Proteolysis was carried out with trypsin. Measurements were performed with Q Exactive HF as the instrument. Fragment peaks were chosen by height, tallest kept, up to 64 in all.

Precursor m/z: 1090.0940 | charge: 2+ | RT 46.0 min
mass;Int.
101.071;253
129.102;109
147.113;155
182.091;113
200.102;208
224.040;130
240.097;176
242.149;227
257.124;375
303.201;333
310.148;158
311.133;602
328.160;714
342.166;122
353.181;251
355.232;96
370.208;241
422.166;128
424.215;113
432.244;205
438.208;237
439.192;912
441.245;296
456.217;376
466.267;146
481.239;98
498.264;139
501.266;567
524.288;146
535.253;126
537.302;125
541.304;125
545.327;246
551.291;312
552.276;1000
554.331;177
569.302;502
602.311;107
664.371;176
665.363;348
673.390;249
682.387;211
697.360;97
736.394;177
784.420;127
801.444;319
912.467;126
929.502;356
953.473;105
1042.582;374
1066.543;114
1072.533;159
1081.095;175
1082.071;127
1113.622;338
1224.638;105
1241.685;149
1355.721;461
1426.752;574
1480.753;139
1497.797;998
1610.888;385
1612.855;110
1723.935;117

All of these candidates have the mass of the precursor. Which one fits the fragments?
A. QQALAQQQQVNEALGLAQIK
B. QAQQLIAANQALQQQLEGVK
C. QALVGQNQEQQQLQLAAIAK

Answer: B (QAQQLIAANQALQQQLEGVK). Looking at matched b and y ions, we get 4 for A, 19 for B and 2 for C.

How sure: almost certain, 99%
Ions assigned: 552.276 b5-NH3; 1497.797 y14; 439.192 b4-NH3; 328.160 b3; 311.133 b3-NH3; 1426.752 y13; 569.302 b5; 1355.721 y12; 1610.888 y15; 456.217 b4; 257.124 int QQ; 1042.582 y9; 929.502 y8; 665.363 b6-NH3; 1113.622 y10; 303.201 y3; 801.444 y7; 551.291 b5-H2O; 441.245 int AQQL; 101.071 a1; 673.390 y6; 545.327 y5; 370.208 int QQL; 438.208 b4-H2O; 242.149 int QL; 682.387 b6; 200.102 b2; 432.244 y4; 736.394 b7-NH3; 664.371 b6-H2O; 1081.095 precursor-H2O++; 310.148 b3-H2O; 147.113 y1; 1241.685 y11; 498.264 int LQQQ; 784.420 y7-NH3; 912.467 y8-NH3; 541.304 a5; 182.091 b2-H2O; 129.102 y1-H2O; 355.232 int QLI